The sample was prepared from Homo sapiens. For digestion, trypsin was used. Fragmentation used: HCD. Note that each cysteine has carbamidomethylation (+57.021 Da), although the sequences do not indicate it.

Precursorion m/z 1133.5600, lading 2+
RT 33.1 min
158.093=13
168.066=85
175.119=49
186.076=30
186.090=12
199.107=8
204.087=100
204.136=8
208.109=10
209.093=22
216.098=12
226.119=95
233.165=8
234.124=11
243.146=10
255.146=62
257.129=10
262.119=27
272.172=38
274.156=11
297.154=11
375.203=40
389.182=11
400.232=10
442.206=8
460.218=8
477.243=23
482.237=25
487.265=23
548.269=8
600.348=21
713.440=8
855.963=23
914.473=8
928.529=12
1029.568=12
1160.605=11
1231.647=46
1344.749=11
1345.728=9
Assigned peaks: 255.146: y(2)-NH3, 175.119: y(1), 1231.647: y(11), 272.172: y(2), 487.265: y(4), 477.243: b(4), 600.348: y(5), 158.093: a(2), 1029.568: y(9), 928.529: y(8), 186.090: b(2), 1160.605: y(10), 1344.749: y(12), 297.154: b(3)-NH3, 400.232: y(3), 460.218: b(4)-NH3, 713.440: y(6)
Possible peptides:
1. ANKYDGSGQ(+0.98)IAMTTNLLSQPR, medium
2. AN(+0.98)KYDGSGQIAMTTNLLSQPR, very low
3. ANKYDGSGQIAMTTNLLSQPR via the M+1 peak, very low
Species: Homo sapiens
Observed mass: 2265.105 Da